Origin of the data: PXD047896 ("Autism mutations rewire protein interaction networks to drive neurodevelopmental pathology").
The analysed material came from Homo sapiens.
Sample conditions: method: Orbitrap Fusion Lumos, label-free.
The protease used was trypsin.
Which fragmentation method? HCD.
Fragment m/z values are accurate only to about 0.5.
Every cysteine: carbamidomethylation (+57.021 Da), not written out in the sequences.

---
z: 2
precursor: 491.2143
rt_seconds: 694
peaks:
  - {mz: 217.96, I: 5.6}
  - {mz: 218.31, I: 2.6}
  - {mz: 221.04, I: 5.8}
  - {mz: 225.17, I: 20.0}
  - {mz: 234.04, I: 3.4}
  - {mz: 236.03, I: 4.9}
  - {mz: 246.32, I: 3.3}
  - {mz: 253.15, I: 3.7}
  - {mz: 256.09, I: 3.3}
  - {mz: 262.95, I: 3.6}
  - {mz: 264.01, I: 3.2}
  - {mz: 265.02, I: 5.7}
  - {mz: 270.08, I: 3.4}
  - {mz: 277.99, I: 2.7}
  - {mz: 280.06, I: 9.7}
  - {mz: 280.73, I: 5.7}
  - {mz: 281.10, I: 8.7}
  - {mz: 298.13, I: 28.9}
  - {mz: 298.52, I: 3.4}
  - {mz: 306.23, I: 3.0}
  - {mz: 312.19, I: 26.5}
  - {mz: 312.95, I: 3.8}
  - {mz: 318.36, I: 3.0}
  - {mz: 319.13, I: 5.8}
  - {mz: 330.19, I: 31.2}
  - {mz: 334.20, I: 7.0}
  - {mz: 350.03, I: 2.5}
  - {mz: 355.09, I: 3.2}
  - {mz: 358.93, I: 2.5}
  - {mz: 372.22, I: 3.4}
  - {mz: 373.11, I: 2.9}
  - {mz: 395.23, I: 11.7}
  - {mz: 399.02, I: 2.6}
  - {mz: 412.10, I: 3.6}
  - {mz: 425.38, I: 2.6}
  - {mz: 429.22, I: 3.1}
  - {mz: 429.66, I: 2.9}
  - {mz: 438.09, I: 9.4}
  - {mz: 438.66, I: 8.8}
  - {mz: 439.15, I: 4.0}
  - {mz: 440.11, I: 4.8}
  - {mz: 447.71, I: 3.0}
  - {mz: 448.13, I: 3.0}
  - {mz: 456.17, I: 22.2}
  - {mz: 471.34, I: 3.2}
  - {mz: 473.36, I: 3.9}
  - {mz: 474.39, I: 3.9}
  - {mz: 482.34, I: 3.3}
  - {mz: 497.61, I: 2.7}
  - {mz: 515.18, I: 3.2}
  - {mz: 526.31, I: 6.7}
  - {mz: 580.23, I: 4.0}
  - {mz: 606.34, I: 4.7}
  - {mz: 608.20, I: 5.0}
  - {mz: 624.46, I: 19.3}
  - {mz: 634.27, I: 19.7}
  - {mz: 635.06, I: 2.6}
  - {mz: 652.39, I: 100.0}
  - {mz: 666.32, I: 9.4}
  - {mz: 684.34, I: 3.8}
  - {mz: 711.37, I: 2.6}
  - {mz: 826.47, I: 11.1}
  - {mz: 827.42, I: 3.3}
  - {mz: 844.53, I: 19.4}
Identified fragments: a2 = 270.08; b2-H2O = 280.06; b2 = 298.13; y3-H2O = 312.19; y3 = 330.19; b3 = 355.09; b7 2+ = 395.23; y4 = 429.22; b8 2+ = 438.66; b4 = 456.17; y5 = 526.31; b6-H2O = 634.27; b6 = 652.39; y7-H2O = 666.32; y7 = 684.34; y8-H2O = 826.47; y8-H2O isotope = 827.42; y8 = 844.53
Sequence: HCGTPVHSS
How sure: 99%
Intensity explained: 60%
Bonds covered: 8 of 8
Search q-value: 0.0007
Source protein: TBC1 domain family member 7 (TBC1D7, Q9P0N9)
Precursor neutral mass: 980.414 Da
Stretches of unproven order: none